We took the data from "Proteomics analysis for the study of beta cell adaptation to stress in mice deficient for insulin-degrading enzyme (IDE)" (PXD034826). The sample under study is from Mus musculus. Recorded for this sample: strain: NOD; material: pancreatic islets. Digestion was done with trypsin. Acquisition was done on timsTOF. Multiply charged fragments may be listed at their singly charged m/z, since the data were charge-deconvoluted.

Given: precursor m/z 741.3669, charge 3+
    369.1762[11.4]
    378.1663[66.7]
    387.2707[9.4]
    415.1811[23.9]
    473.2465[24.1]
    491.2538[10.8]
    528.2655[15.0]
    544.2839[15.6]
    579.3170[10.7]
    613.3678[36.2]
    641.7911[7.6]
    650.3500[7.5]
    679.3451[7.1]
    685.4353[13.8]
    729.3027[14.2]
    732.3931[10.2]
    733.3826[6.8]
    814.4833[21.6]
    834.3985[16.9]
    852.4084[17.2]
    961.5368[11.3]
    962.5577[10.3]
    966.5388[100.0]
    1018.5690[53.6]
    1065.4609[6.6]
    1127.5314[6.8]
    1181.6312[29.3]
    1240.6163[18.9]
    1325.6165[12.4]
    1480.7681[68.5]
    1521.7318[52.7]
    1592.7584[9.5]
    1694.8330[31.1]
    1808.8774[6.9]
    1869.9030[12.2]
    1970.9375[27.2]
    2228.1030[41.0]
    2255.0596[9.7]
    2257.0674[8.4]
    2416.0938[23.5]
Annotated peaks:
- 613.3678: y5
- 966.5388: y9
- 1694.8330: y17
- 415.1811: b4
- 528.2655: b5
- 1127.5314: b12
Potential peptides:
#1 DLADLPAGGSETEPQGAPIDLR (60%)
#2 anything else (40%)